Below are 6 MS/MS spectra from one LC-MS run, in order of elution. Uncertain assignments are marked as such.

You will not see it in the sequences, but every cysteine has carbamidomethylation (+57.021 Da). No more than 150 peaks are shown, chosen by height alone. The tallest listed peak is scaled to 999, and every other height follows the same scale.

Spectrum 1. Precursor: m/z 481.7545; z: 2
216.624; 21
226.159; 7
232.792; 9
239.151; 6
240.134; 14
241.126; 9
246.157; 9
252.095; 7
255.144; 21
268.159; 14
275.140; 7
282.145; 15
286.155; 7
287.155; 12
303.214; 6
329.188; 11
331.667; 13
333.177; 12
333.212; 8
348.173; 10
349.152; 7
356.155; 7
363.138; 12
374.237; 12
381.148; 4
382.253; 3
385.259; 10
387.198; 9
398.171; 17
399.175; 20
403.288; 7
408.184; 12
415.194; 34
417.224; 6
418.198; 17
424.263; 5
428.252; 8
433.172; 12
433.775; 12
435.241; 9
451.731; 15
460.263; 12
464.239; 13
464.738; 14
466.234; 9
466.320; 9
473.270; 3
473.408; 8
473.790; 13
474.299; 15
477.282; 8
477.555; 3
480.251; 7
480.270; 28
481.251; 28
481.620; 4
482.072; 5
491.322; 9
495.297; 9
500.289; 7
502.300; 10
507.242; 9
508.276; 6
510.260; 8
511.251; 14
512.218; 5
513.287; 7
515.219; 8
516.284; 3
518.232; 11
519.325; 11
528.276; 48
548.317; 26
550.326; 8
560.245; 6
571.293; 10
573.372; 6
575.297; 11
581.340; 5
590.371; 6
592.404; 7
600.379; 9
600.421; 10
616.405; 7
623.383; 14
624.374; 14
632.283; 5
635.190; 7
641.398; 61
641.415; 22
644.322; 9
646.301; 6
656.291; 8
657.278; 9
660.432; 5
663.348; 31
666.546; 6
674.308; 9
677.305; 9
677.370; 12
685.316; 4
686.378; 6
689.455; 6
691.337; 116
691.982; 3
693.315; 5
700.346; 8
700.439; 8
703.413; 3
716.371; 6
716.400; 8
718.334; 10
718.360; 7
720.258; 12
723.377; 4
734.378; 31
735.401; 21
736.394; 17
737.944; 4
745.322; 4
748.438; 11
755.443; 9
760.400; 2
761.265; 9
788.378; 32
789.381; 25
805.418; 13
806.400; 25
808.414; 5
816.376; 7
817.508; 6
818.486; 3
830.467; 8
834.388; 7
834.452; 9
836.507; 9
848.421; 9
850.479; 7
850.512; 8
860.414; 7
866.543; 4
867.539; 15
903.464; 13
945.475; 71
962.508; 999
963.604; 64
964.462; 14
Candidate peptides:
  REEIYPR (probable, 90%)
Annotation:
- y3+, 435.241
- y4+, 548.317
- y6+, 806.400
- b2+, 286.155
- b3+, 415.194
- b4+, 528.276
- b5+, 691.337
- y2-NH3+, 255.144
- y3-H2O+, 417.224
- b3-NH3+, 398.171
- b4-H2O+, 510.260
- b4-NH3+, 511.251
- b5-NH3+, 674.308
- a3+, 387.198
- a5+, 663.348
- parent+, 962.508

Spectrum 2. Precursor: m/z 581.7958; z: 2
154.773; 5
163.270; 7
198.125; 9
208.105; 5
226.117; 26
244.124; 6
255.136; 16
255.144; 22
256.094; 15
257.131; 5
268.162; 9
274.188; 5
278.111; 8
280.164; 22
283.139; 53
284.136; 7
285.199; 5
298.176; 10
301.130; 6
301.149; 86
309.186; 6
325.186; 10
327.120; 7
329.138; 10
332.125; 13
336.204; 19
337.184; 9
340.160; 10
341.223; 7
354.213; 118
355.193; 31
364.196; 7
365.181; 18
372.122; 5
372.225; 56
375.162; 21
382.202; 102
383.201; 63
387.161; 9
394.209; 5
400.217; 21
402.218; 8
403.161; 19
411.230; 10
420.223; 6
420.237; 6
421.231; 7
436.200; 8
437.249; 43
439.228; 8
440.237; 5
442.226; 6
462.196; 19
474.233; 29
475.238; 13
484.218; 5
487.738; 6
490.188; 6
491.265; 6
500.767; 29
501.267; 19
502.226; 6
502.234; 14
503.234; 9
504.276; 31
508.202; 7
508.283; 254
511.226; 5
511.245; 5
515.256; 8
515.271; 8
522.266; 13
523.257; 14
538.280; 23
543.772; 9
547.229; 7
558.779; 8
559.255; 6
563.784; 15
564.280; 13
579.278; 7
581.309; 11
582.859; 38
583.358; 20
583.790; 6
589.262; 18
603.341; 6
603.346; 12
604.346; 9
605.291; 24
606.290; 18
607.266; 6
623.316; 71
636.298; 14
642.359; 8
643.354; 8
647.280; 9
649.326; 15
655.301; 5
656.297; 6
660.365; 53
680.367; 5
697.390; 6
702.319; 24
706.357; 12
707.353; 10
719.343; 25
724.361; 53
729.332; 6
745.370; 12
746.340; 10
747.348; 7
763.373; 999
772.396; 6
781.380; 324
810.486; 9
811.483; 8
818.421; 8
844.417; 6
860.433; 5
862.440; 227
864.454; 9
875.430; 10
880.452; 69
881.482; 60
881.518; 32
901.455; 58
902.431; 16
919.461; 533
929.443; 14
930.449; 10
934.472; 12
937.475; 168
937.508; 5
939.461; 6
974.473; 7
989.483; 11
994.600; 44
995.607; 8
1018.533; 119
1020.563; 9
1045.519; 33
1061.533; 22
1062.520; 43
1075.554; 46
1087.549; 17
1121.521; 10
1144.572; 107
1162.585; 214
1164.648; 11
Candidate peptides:
  GSVGVGT(-h2o)DAYVR (favoured, 75%)
Annotation:
- y2+, 274.188
- y3+, 437.249
- y4+, 508.283
- y5+, 623.316
- y6+, 706.357
- y7+, 763.373
- y8+, 862.440
- y9+, 919.461
- y10+, 1018.533
- b4+, 301.149
- b5+, 400.217
- b8+, 655.301
- y3-NH3+, 420.223
- y4-NH3+, 491.265
- y7-H2O+, 745.370
- y7-NH3+, 746.340
- y9-H2O+, 901.455
- y9-NH3+, 902.431
- y10-H2O++, 500.767
- y11-H2O+, 1087.549
- b3-H2O+, 226.117
- b4-H2O+, 283.139
- b5-H2O+, 382.202
- b6-H2O+, 439.228
- b7-H2O+, 522.266
- a5+, 372.225
- parent+, 1162.585
- int. GT(-h2o)D, 256.094
- y10-H2O++ isotope, 501.267
- y7-NH3+ isotope, 747.348

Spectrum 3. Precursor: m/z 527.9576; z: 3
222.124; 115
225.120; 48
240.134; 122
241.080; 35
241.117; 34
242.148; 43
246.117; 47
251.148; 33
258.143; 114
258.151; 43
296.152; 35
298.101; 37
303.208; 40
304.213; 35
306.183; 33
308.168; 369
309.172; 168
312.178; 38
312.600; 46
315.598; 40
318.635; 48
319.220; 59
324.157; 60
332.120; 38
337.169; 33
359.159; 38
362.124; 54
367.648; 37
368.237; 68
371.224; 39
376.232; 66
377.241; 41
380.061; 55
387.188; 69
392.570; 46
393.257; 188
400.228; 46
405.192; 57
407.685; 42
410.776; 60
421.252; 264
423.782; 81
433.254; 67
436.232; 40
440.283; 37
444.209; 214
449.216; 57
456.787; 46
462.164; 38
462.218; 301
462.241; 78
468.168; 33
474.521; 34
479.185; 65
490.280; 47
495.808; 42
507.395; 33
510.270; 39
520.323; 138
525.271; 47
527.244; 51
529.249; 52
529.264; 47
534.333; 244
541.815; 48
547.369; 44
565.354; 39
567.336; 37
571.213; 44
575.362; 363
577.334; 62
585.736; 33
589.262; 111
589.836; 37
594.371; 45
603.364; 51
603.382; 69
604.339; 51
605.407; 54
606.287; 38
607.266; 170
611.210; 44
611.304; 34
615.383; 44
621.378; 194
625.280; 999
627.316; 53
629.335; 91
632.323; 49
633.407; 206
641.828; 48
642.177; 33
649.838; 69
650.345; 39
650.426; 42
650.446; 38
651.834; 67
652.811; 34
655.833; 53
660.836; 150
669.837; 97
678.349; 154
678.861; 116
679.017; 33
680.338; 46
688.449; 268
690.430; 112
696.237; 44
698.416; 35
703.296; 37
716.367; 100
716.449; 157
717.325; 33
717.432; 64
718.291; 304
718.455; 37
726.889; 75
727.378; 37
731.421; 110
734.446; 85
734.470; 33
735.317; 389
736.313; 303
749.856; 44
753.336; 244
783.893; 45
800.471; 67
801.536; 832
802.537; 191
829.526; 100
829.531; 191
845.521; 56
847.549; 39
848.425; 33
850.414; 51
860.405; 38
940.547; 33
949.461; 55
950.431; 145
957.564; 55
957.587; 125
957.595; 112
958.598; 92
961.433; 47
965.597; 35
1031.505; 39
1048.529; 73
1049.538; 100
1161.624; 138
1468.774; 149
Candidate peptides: unknown

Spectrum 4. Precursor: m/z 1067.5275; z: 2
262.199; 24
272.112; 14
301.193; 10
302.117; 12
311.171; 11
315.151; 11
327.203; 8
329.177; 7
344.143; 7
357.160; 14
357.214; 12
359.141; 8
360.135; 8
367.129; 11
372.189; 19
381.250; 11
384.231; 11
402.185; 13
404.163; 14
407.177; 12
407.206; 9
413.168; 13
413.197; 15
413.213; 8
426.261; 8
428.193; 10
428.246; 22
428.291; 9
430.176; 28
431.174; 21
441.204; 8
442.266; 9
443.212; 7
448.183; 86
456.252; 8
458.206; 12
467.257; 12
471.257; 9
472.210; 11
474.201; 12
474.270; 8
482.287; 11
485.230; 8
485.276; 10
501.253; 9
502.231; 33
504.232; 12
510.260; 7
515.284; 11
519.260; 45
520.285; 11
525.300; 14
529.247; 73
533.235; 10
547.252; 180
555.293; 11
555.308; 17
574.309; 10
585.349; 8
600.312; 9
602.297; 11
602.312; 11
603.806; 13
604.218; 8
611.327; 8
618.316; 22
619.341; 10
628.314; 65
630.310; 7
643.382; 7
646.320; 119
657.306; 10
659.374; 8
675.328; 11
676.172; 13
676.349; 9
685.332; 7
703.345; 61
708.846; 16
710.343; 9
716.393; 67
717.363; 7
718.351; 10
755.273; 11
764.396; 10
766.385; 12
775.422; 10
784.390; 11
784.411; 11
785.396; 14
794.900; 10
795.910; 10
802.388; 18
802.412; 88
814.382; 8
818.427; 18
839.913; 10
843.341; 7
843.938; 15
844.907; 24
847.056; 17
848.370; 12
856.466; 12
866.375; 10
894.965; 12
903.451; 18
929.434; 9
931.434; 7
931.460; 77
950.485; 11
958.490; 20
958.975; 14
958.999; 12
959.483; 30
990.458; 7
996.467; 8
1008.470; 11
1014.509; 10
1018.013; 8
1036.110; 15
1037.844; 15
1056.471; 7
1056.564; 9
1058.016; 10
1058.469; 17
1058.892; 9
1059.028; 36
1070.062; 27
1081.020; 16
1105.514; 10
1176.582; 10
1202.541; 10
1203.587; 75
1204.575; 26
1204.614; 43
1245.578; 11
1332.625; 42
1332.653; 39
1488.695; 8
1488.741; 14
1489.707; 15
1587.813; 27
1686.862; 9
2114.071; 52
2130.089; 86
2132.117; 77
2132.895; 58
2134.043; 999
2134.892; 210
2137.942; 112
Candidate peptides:
  SMTGAVVGVQ(deam)PFGGEGLSGTGPK (probable, 90%)
Annotation:
- y7+, 659.374
- y8+, 716.393
- y11+, 959.483
- y13+, 1203.587
- y13++, 602.297
- y14+, 1332.653
- y16+, 1488.741
- y17+, 1587.813
- y18+, 1686.862
- y18++, 843.938
- y21++, 958.490
- b5+, 448.183
- b6+, 547.252
- b7+, 646.320
- b8+, 703.345
- b9+, 802.412
- b10+, 931.460
- y4-H2O+, 384.231
- y17-H2O++, 785.396
- b3-H2O+, 302.117
- b4-H2O+, 359.141
- b5-H2O+, 430.176
- b6-H2O+, 529.247
- b7-H2O+, 628.314
- b8-H2O+, 685.332
- b9-H2O+, 784.411
- a6+, 519.260
- parent-NH3++, 1059.028
- parent+, 2134.043
- int. GAVV, 327.203
- y21++ isotope, 958.999

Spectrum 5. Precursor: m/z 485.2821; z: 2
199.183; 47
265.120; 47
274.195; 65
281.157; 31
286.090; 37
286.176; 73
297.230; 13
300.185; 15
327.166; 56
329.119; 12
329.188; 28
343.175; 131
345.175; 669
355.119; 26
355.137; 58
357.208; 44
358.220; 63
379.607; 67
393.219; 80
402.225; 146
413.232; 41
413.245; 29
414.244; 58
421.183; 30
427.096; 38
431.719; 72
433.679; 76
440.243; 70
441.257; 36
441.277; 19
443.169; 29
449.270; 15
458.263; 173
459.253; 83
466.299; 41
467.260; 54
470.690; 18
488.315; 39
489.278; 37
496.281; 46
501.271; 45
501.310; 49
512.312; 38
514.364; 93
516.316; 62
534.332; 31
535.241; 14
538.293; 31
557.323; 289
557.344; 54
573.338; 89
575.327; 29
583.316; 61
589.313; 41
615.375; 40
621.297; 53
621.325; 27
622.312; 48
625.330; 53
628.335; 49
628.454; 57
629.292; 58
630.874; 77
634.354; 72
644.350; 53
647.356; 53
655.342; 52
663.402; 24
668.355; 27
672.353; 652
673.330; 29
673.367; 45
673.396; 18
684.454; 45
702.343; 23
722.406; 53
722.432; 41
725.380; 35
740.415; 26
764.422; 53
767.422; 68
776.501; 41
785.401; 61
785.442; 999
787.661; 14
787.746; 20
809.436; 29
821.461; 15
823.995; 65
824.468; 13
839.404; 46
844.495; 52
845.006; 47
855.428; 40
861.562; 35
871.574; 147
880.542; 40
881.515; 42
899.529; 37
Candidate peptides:
  ALLDVLDT(-h2o)K (favoured, 70%)
  ALLDVLD(-h2o)TK (outside chance, 20%)
Annotation, assuming the first:
- y3+, 345.175
- y4+, 458.263
- y5+, 557.323
- y6+, 672.353
- y7+, 785.442
- y7++, 393.219
- b4+, 413.245
- b5+, 512.312
- b7+, 740.415
- y3-H2O+, 327.166
- y4-H2O+, 440.243
- y6-NH3+, 655.342
- y7-H2O+, 767.422
- y8-NH3+, 881.515
- y8-NH3++, 441.257
- b7-H2O+, 722.406

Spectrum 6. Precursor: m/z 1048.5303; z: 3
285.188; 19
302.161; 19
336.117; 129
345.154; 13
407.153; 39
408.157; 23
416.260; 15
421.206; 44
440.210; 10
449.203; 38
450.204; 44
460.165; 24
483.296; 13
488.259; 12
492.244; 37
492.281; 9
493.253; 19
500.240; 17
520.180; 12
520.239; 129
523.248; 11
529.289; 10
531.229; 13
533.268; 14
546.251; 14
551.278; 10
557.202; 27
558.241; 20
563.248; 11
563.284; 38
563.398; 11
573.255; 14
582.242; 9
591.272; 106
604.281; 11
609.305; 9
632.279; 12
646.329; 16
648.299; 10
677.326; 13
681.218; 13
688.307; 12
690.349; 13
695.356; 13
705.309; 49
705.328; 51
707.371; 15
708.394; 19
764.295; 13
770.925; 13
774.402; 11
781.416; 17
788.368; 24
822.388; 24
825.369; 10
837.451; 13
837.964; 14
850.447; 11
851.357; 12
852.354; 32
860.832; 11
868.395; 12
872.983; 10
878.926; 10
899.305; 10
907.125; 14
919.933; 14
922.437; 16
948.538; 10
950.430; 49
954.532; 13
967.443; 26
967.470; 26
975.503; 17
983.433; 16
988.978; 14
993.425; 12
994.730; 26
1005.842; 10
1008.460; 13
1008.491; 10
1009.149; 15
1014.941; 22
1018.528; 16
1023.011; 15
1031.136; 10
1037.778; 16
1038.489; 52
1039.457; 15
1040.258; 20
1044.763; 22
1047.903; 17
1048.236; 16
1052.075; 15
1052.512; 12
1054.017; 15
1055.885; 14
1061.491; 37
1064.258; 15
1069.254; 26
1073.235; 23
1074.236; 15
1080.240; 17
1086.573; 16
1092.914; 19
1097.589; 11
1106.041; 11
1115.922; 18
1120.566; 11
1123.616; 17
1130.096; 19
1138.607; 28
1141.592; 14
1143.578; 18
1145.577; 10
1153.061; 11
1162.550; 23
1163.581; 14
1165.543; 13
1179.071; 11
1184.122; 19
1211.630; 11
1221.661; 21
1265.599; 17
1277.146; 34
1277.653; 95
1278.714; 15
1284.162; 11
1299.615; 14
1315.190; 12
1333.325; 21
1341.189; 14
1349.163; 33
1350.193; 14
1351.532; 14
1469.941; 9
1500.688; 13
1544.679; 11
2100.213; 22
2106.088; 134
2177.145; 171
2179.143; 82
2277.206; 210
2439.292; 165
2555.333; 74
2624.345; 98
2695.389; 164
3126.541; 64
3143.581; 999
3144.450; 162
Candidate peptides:
  GYDIAANYVAAQYALLGVKPAGDN(deam)GSFLQR (favoured, 80%)
Annotation:
- y3+, 416.260
- y6+, 707.371
- y11+, 1162.550
- y13++, 695.356
- y20+, 2106.088
- y21+, 2177.145
- y22++, 1138.607
- y23+, 2439.292
- y24++, 1277.146
- y25+, 2624.345
- y26+, 2695.389
- b3+, 336.117
- b4+, 449.203
- b5+, 520.239
- b6+, 591.272
- b7+, 705.328
- b8+, 868.395
- b9+, 967.443
- b10+, 1038.489
- y6-NH3+, 690.349
- y11-NH3++, 573.255
- y22-NH3++, 1130.096
- y23-NH3++, 1211.630
- b8-NH3+, 851.357
- b9-NH3+, 950.430
- b23-NH3++, 1153.061
- a4+, 421.206
- a5+, 492.244
- a6+, 563.284
- a7+, 677.326
- parent+, 3143.581
- int. N(deam)GSF, 407.153
- int. N(deam)GSF isotope, 408.157
- y24++ isotope, 1277.653

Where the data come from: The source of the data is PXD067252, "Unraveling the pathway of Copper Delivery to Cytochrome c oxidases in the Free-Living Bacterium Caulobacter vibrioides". Species sampled: Caulobacter vibrioides NA1000. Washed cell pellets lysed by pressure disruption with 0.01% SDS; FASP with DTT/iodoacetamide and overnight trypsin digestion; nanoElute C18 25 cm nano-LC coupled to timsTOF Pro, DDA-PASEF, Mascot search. The sample: strain: NA1000; material: whole cells. Proteins were subjected to digestion with trypsin. The data come from timsTOF Pro.